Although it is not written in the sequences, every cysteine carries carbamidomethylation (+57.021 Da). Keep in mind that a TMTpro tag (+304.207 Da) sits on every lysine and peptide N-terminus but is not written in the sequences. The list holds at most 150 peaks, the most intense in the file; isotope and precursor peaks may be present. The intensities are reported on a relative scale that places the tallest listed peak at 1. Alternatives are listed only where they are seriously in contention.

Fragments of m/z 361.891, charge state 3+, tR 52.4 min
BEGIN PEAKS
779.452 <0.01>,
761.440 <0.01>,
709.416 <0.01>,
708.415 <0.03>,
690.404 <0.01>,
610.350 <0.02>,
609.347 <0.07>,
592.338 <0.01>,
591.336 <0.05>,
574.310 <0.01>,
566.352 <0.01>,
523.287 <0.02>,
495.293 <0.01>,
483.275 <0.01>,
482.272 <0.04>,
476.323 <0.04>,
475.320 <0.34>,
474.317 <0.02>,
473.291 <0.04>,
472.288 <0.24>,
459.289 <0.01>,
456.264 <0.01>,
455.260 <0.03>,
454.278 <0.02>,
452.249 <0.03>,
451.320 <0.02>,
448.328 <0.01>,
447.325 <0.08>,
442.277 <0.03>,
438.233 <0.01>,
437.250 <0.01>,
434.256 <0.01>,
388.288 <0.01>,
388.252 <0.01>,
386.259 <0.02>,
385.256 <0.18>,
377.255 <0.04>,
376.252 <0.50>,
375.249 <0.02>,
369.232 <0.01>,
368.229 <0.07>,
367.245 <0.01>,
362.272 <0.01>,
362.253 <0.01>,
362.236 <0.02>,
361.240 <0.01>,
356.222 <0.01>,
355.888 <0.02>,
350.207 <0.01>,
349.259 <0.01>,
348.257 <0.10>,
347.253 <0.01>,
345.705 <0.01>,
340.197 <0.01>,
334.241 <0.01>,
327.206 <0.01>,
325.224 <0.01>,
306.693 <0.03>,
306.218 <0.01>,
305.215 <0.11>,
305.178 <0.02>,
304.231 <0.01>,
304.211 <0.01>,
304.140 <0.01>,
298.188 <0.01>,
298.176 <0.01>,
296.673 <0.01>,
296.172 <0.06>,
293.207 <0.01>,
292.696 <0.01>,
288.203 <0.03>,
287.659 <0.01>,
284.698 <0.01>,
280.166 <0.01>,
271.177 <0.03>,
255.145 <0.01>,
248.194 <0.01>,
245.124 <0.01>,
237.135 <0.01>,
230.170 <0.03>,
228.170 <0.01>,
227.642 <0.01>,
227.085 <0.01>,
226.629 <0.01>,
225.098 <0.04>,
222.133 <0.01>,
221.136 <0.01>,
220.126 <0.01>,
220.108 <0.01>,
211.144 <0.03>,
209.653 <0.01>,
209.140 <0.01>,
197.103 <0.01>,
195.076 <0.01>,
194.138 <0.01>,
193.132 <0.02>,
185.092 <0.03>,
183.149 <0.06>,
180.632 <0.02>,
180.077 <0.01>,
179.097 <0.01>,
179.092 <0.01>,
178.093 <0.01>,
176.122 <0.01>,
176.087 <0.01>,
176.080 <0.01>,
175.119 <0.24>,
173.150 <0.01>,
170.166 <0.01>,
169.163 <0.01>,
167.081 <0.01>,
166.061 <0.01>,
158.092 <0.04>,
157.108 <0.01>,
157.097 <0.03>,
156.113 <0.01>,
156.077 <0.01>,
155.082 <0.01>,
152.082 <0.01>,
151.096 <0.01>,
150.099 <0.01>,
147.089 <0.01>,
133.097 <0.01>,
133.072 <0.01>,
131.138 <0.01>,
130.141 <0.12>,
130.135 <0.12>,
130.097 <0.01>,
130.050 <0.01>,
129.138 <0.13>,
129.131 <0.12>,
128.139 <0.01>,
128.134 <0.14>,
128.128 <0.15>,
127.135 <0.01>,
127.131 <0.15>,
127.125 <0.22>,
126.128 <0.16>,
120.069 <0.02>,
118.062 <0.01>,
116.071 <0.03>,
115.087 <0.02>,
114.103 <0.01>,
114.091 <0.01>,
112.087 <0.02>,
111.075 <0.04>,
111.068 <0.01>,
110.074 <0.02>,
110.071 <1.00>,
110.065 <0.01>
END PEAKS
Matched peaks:
y1 +R 175.119
y2 +I 288.203
y3 +P 385.256
y3 2+ 193.132
y4 +S 472.288
y5 +H 609.347
y5 2+ 305.178
y6 +V 708.415
b1 +A 376.252
b2 +V 475.320
b3 2+ +H 306.693
b4 2+ +S 350.207
y1-H2O 157.108
y1-NH3 158.092
y2-NH3 271.177
y3-H2O 367.245
y3-NH3 368.229
y4-H2O 454.278
y4-NH3 455.260
y4-H2O 2+ 227.642
y5-H2O 591.336
y5-H2O 2+ 296.172
y6-H2O 690.404
y6-H2O 2+ 345.705
a1 348.257
a2 447.325
parent-H2O 3+ 355.888
int(SP-CO) 157.097
int(SP-H2O) 167.081
int(PI-CO) 183.149
int(SP) 185.092
int(HS-CO) 197.103
int(VH-CO) 209.140
int(PI) 211.144
int(HS) 225.098
int(VH) 237.135
int(SPI-H2O) 280.166
int(SPI) 298.176
immonium H 110.071
immonium R-NH3 112.087
tag ion 305.215
tag reporter 126.128
tag reporter 127.125
tag reporter 127.131
tag reporter 127.135
tag reporter 128.128
tag reporter 128.134
tag reporter 128.139
tag reporter 129.131
tag reporter 129.138
tag reporter 130.135
tag reporter 130.141
tag reporter 131.138
immonium H 13C 111.075
y1 13C 176.122
y5-H2O 2+ 13C 296.673
tag ion 13C 306.218
a1 13C 349.259
parent-H2O 3+ 13C 356.222
y3-NH3 13C 369.232
b1 13C 377.255
y3 13C 386.259
a2 13C 448.328
y4-NH3 13C 456.264
y4 13C 473.291
b2 13C 476.323
y5-H2O 13C 592.338
y5 13C 610.350
y6 13C 709.416
Best match: AVHSPIR, confident, 99%
Modified residues: only the fixed ones | Theoretical neutral mass: 1082.6521 Da | Explained intensity: 86% | Bond coverage: 6 of 6 | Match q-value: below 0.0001 | Source protein: [F-actin]-monooxygenase MICAL3 (MICAL3, Q7RTP6) | Position in protein: 1218-1224 | Order not fixed by the main ion series: none

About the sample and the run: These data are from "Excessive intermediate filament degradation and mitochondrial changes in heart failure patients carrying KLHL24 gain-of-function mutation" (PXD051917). The analysed material came from Homo sapiens. Enzyme used for proteolysis: trypsin. Fragment spectra were generated by HCD and measured on Orbitrap Exploris 480.